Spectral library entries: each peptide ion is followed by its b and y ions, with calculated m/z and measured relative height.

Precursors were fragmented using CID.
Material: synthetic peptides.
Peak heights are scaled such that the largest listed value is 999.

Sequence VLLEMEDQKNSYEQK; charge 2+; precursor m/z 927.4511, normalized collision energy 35
275.171 60 [y2],
326.244 100 [b3],
404.214 70 [y3],
448.727 10 [y7 2+],
455.286 170 [b4],
512.757 20 [y8 2+],
567.277 160 [y4],
570.270 60 [y9 2+],
586.327 140 [b5],
634.791 40 [y10 2+],
644.316 50 [b11 2+],
654.309 310 [y5],
700.312 330 [y11 2+],
715.370 150 [b6],
725.848 40 [b12 2+],
764.833 200 [y12 2+],
768.352 599 [y6],
821.375 999 [y13 2+],
830.396 470 [b7],
854.398 80 [b14 2+],
877.917 330 [y14 2+],
896.447 480 [y7],
958.455 200 [b8],
1024.506 829 [y8],
1086.550 150 [b9],
1139.533 569 [y9],
1200.593 170 [b10],
1268.575 470 [y10],
1287.625 150 [b11],
1399.616 360 [y11],
1450.688 190 [b12],
1528.658 170 [y12],
1579.731 360 [b13],
1641.742 90 [y13],
1707.789 80 [b14]

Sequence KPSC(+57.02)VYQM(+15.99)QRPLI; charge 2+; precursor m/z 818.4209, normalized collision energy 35
342.239 285 [y3],
498.340 428 [y4],
572.286 285 [b5],
626.398 285 [y5],
647.805 714 [b10 2+],
735.349 428 [b6],
752.874 856 [b12 2+],
754.373 999 [y12 2+],
773.434 571 [y6],
863.408 285 [b7],
901.492 428 [y7],
1064.556 999 [y8],
1163.624 285 [y9],
1294.603 143 [b10],
1323.655 428 [y10],
1410.687 571 [y11],
1507.740 285 [y12]

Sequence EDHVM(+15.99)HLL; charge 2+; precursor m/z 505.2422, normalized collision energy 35
245.077 83 [b2],
382.136 111 [b3],
383.207 555 [y6 2+],
439.695 999 [b7 2+],
481.204 111 [b4],
529.280 139 [y4],
628.240 222 [b5],
765.298 250 [b6]

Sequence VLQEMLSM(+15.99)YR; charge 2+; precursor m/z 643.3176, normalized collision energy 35
213.160 60 [b2],
338.182 400 [y2],
341.218 100 [b3],
408.691 10 [y6 2+],
470.261 120 [b4],
473.212 40 [y7 2+],
485.218 340 [y3],
537.241 659 [y8 2+],
572.250 999 [y4],
593.783 100 [y9 2+],
601.301 260 [b5],
685.334 559 [y5],
714.385 450 [b6],
801.417 120 [b7],
816.374 310 [y6],
945.417 420 [y7],
948.453 250 [b8],
1073.475 190 [y8],
1111.516 130 [b9]

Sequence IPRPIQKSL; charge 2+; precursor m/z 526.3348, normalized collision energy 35
219.134 100 [y2],
347.229 100 [y3],
353.224 40 [b6 2+],
367.245 80 [b3],
417.271 450 [b7 2+],
421.266 20 [y7 2+],
460.787 999 [b8 2+],
464.298 20 [b4],
469.793 529 [y8 2+],
475.287 20 [y4],
577.382 170 [b5],
685.424 60 [y6],
705.441 649 [b6],
833.536 350 [b7],
841.525 20 [y7],
920.568 10 [b8],
938.578 30 [y8]

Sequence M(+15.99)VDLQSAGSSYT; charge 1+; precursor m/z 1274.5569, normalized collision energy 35
362.138 24 [b3],
457.193 12 [y4],
475.222 47 [b4],
514.214 35 [y5],
585.251 35 [y6],
603.281 176 [b5],
672.284 223 [y7],
690.313 200 [b6],
761.350 294 [b7],
800.342 270 [y8],
818.371 153 [b8],
905.403 353 [b9],
913.426 94 [y9],
992.435 329 [b10],
1028.453 47 [y10],
1127.521 47 [y11],
1155.499 999 [b11]

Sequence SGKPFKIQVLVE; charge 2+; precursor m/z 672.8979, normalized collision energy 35
247.129 40 [y2],
273.156 50 [b3],
360.213 20 [y3],
459.281 20 [y4],
493.295 120 [b9 2+],
517.277 50 [b5],
536.824 30 [y9 2+],
549.837 420 [b10 2+],
587.340 40 [y5],
599.371 999 [b11 2+],
600.871 60 [y10 2+],
629.382 20 [y11 2+],
645.372 80 [b6],
758.456 100 [b7],
828.519 20 [y7],
886.515 80 [b8],
975.587 10 [y8],
985.583 200 [b9],
1072.640 330 [y9],
1098.667 140 [b10],
1197.735 20 [b11]

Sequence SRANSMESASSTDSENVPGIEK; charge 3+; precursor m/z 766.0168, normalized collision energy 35
258.630 10 [b5 2+],
276.155 20 [y2],
446.261 10 [y4],
511.222 30 [b10 2+],
543.314 569 [y5],
544.267 130 [y10 2+],
554.738 20 [b11 2+],
594.791 20 [y11 2+],
605.262 20 [b12 2+],
638.307 30 [y12 2+],
642.382 60 [y6],
647.293 60 [b6],
662.775 50 [b13 2+],
681.823 20 [y13 2+],
706.291 40 [b14 2+],
717.341 50 [y14 2+],
756.425 320 [y7],
776.336 20 [b7],
825.379 10 [y16 2+],
827.834 70 [b16 2+],
863.368 40 [b8],
877.368 999 [b17 2+],
885.468 80 [y8],
925.895 30 [b18 2+],
934.405 30 [b9],
954.405 20 [b19 2+],
972.500 30 [y9],
1010.947 200 [b20 2+],
1021.437 30 [b10],
1026.955 20 [y20 2+],
1075.469 90 [b21 2+],
1087.527 40 [y10],
1108.469 10 [b11],
1188.574 10 [y11],
1275.606 10 [y12]

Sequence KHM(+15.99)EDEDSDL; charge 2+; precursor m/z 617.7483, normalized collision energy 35
247.129 30 [y2],
266.161 30 [b2],
334.161 20 [y3],
413.197 30 [b3],
449.188 20 [y4],
451.171 50 [b7 2+],
494.687 100 [b8 2+],
542.239 30 [b4],
552.201 999 [b9 2+],
553.701 110 [y9 2+],
578.230 30 [y5],
657.266 60 [b5],
693.257 10 [y6],
786.309 60 [b6],
822.300 20 [y7],
901.336 90 [b7],
969.335 40 [y8],
988.368 90 [b8],
1103.395 40 [b9],
1106.394 20 [y9]

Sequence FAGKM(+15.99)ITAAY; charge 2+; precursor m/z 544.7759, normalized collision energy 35
182.081 240 [y1],
219.113 70 [b2],
253.118 200 [y2],
324.155 50 [y3],
383.202 10 [b7 2+],
404.229 30 [b4],
407.212 20 [y7 2+],
418.720 230 [b8 2+],
425.203 100 [y4],
435.723 20 [y8 2+],
454.239 999 [b9 2+],
471.242 40 [y9 2+],
538.287 10 [y5],
551.265 20 [b5],
664.349 190 [b6],
685.323 10 [y6],
765.396 160 [b7],
813.417 20 [y7],
836.433 350 [b8],
870.439 210 [y8],
907.471 420 [b9],
941.476 20 [y9]

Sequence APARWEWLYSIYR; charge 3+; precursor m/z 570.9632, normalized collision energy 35
175.119 10 [y1],
269.653 10 [y4 2+],
338.182 110 [y2],
351.184 120 [y5 2+],
356.182 60 [b6 2+],
396.235 30 [b4],
407.727 50 [y6 2+],
449.222 240 [b7 2+],
451.266 160 [y3],
500.766 50 [y7 2+],
505.764 999 [b8 2+],
538.298 579 [y4],
565.287 40 [y8 2+],
582.315 20 [b5],
587.296 280 [b9 2+],
630.812 90 [b10 2+],
687.354 50 [b11 2+],
701.362 919 [y5],
711.357 100 [b6],
736.378 10 [y10 2+],
768.885 10 [b12 2+],
771.896 80 [y11 2+],
814.446 140 [y6],
820.423 20 [y12 2+],
897.437 110 [b7],
1000.525 20 [y7],
1010.521 130 [b8]